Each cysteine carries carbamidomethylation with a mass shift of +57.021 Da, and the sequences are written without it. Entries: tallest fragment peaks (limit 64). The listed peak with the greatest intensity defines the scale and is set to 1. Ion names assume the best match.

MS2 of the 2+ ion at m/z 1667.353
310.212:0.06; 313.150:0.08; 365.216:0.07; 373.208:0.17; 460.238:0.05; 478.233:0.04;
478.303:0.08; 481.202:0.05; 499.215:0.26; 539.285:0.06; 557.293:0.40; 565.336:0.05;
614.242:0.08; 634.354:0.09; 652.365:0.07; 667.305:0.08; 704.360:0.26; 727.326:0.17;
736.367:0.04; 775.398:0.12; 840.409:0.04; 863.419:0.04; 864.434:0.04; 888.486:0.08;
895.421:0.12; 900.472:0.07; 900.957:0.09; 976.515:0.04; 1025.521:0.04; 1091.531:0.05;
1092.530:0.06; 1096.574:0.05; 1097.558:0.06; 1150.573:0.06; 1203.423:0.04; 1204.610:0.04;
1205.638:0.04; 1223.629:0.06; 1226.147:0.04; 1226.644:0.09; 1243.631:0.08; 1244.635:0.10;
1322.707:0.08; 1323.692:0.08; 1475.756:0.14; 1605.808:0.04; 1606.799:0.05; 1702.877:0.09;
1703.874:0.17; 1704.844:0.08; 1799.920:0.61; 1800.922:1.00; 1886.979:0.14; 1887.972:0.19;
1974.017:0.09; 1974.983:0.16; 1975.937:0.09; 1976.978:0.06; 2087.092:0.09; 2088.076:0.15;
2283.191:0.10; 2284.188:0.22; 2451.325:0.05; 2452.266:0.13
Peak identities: 373.208 (y3 +PEK), 460.238 (y4 +S), 557.293 (y5 +P), 704.360 (y6 +F), 775.398 (y7 +A), 888.486 (y8 +L), 1223.629 (y11 +STF), 1322.707 (y12 +V), 1605.808 (y15 +PAD), 1702.877 (y16 +P), 1799.920 (y17 +P), 900.472 (y17 2+), 1886.979 (y18 +S), 1974.017 (y19 +S), 2087.092 (y20 +L), 2283.191 (y22 +PV), 2451.325 (y24 +PA), 1226.147 (y24 2+), 539.285 (y5-H2O), 1205.638 (y11-H2O), 736.367 (b7-H2O), 310.212 (PVL internal), 313.150 (PNT internal), 365.216 (PAPV internal), 478.233 (PPPAD internal), 478.303 (PAPVL internal), 499.215 (PNTGE internal), 565.336 (PAPVLS internal), 1226.644 (y24 2+ isotope), 1606.799 (y15 isotope), 1703.874 (y16 isotope), 1800.922 (y17 isotope), 1887.972 (y18 isotope), 2284.188 (y22 isotope)
Proposed peptides:
1) [+43.0058]-ILDPNTGEPAPVLSSPPPADVSTFLAFPSPEK (almost certain, 99%)
Mods: carbamylation on the N-terminus
Chemical formula: C152H233N35O49
Source protein: Ran GTPase-activating protein 1 (RANGAP1, P46060)
Location: 414-445
Precursor neutral mass: 3332.691 Da

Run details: Sample organism: Homo sapiens. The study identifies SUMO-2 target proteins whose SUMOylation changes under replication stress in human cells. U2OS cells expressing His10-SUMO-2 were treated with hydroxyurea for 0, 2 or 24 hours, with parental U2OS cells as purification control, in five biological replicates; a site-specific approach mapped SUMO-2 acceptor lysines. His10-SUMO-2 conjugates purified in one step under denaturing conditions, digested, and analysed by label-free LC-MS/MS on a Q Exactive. Sample conditions: strain: U2OS; treatment: hydroxyurea; time: 24 h; extract: His10-SUMO-2 conjugate purification (denaturing). Enzyme: trypsin. The experiment used HCD for fragmentation.